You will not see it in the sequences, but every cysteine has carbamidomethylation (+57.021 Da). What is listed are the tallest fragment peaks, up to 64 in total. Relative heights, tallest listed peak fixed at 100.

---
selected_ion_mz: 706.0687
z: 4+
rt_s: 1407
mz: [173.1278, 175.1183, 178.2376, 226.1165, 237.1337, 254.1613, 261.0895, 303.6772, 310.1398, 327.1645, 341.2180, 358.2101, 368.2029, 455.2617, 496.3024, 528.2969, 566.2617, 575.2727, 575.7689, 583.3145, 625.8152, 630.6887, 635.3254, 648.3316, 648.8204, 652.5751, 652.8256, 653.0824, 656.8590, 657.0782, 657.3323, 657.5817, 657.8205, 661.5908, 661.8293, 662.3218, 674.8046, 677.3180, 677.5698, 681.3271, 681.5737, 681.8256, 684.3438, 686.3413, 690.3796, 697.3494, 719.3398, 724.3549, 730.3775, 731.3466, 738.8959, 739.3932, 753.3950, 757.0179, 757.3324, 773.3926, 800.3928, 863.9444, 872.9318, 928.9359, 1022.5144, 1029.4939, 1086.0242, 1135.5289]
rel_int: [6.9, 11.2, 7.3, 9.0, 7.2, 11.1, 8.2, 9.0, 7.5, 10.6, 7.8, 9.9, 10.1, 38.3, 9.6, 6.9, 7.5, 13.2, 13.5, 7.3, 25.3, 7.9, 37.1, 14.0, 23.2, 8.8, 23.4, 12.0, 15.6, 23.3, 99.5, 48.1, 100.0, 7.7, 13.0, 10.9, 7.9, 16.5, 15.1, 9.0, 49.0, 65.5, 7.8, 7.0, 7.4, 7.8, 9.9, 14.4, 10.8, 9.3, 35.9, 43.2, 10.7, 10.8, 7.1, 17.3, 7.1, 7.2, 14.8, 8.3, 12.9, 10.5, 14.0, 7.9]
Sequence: RPNKQEES[+79.9663]ES[+79.9663]PVDRPLTENPPNK
How sure: 0.90
Formula: C111H183N35O47P2
Precursor mass error: -0.8 ppm
Bonds covered: 9 of 22
Protein's organism: Mus musculus
Residues whose order the peaks leave open: R1-P2, Q5-E6, E7-S10, V12-D13, R14-N19, P21-K23
Annotation: 237.1337 is b2-NH3+ | 254.1613 is b2+ | 303.6772 is b5-H2O++ | 358.2101 is y3+ | 368.2029 is b3+ | 455.2617 is y4+ | 496.3024 is b4+ | 583.3145 is y10++ | 681.3271 is y6-NH3+ | 681.5737 is prec-H3PO4++++ | 681.8256 is prec-H3PO4++++ M+1 | 690.3796 is y12++ | 730.3775 is y13-NH3++ | 738.8959 is y13++ | 739.3932 is y13++ M+1 | 753.3950 is b6+ | 773.3926 is y14-H3PO4++

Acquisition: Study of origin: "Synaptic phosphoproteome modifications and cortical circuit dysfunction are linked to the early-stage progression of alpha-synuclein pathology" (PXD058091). Sample organism: Mus musculus. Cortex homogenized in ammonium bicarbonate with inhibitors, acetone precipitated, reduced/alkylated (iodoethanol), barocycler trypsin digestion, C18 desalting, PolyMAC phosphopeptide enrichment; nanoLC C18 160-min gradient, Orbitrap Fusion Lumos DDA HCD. The sample: strain: C57; material: sensorimotor cortex homogenate; treatment: alpha-synuclein preformed fibrils; time: 3 months post-injection; extract: phosphopeptide enrichment (PolyMAC). Protein digestion was performed with trypsin. Recorded with HCD fragmentation (instrument: Orbitrap Fusion Lumos).